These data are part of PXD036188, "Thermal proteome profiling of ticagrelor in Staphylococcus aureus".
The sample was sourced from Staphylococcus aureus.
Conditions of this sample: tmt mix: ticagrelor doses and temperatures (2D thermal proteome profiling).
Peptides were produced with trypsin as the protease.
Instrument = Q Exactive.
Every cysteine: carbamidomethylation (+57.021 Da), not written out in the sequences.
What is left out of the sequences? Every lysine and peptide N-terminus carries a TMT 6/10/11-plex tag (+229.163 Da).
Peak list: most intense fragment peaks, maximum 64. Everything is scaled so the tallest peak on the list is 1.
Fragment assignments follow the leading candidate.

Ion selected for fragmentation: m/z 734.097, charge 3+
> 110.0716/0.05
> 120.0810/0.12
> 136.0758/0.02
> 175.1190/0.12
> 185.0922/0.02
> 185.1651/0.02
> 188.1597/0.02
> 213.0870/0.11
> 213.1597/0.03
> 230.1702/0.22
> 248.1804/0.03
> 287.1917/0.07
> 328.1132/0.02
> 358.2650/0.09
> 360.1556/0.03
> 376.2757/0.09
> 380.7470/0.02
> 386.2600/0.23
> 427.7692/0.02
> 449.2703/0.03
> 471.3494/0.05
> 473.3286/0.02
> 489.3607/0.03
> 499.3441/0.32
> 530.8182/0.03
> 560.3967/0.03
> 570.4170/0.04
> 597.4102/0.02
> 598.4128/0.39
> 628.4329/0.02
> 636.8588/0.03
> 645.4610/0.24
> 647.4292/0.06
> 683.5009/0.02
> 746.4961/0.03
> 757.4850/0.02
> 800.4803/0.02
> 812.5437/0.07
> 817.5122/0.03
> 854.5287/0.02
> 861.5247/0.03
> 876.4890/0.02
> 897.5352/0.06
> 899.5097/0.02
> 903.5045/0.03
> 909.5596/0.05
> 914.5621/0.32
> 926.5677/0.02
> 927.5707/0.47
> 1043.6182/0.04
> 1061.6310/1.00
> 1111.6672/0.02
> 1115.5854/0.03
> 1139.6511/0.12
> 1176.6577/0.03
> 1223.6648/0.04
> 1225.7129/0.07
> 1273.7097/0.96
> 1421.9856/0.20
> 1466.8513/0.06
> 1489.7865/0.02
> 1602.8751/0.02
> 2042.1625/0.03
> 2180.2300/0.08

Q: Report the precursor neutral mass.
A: Mass (neutral) 2199.269 Da, computed as (m/z − 1.00728) × 3.

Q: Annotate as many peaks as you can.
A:
120.0810: immonium F
175.1190: y(1)
185.0922: int DP-CO
185.1651: int VI-CO
213.0870: int DP
213.1597: int VI
230.1702: intact tag
287.1917: b(1)
328.1132: int DPD
358.2650: a(2)
360.1556: int PDF
380.7470: y(4)++
386.2600: b(2)
449.2703: y(6)-NH3++
471.3494: a(3)
499.3441: b(3)
570.4170: a(4)
598.4128: b(4)
628.4329: y(3)-NH3
645.4610: y(3)
800.4803: y(5)-NH3
812.5437: b(6)
817.5122: y(5)
897.5352: y(6)-NH3
899.5097: y(14)-NH3++
909.5596: b(7)-H2O
914.5621: y(6)
927.5707: b(7)
1043.6182: y(7)-H2O
1061.6310: y(7)
1139.6511: b(9)
1176.6577: y(8)
1273.7097: y(9)
1489.7865: y(11)
1602.8751: y(12)

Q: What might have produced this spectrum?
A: GVIVLTDPDFPGDKIR, probability 99%

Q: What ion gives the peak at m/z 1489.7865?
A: The peak at m/z 1489.7865 is assigned to y(11), which represents the last 11 residues (TDPDFPGDKIR), charge 1+.

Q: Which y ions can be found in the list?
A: y1, y3, y4, y5, y6, y7, y8, y9, y11 and y12.

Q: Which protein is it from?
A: Ribonuclease M5 (rnmV, A0A6A8FGU2), residues 50 to 65; the same sequence is also encoded elsewhere (other genes: 1).